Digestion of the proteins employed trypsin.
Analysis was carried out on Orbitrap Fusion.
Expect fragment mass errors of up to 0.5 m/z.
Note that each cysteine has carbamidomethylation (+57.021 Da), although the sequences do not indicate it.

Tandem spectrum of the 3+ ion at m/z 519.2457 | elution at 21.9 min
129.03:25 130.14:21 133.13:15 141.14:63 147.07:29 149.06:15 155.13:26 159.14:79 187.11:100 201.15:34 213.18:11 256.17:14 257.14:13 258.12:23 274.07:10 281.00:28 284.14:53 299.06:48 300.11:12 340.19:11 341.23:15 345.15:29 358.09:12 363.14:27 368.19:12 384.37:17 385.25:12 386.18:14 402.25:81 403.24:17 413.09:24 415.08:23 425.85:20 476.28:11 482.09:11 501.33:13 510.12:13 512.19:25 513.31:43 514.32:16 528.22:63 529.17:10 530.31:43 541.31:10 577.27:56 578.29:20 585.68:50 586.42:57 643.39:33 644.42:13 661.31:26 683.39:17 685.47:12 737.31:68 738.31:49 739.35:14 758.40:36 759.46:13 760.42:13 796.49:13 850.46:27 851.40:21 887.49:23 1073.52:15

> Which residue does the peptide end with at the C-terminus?
K (lysine).

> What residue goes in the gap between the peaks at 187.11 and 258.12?
For a gap of 71.01, the match is alanine (A), with residue mass 71.04.

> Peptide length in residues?
Length: 16 residues.

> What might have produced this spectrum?
GEAGAPGEEDIQGPTK
Confidence: near certain

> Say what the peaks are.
{"b_2": 187.11, "y_4": 402.25, "a_2": 159.14, "y_11++": 585.68, "y_5": 530.31, "y_7": 758.40, "y_6": 643.39, "y_1": 147.07, "y_3": 345.15, "y_8": 887.49, "b_3": 258.12, "y_4 isotope": 403.24, "y_10": 1073.52, "b_5": 386.18, "y_7 isotope": 759.46, "y_6 isotope": 644.42, "y_14++": 685.47, "b_5-H2O": 368.19}

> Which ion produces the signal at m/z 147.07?
What appears at m/z 147.07 is y_1, namely the last residue (K), charge 1+.

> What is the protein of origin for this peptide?
Secretogranin-1 (CHGB, P05060), residues 102 to 117.

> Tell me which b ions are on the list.
b2, b3 and b5.

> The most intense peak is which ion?
m/z 187.11 is b_2: the first 2 residues (GE), charge 1+.